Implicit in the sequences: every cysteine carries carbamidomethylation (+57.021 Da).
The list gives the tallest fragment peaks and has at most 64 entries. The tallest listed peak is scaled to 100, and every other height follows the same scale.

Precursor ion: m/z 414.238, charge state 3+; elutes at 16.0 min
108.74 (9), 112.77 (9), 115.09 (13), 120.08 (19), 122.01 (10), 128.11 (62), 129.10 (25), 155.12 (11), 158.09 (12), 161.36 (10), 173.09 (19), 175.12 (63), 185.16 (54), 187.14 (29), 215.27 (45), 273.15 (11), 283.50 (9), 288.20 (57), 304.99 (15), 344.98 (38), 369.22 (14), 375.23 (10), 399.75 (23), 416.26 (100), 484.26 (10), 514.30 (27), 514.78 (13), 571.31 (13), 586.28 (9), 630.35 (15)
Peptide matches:
* VLDDKRPELR (prob. 99%)
Modifications: none | Formula: C53H93N17O17 | Theoretical neutral mass: 1239.6935 Da | Backbone bonds with an ion: 6 of 9 | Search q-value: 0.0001 | Taxon: Mycobacterium tuberculosis | Order not shown by the fragments: V1-L2, P7-E8
Annotation: 158.09 (y1-NH3); 175.12 (y1); 185.16 (a2); 288.20 (y2); 399.75 (y6²⁺); 514.30 (y4); 514.78 (y8²⁺); 571.31 (b5)

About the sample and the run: The biological source of the sample is Mycobacterium tuberculosis. The sample: material: cells; medium: Middlebrook 7H9 with OADC; extract: whole-cell lysate, in-gel trypsin digest. The protease here was trypsin. Data were collected on Q Exactive.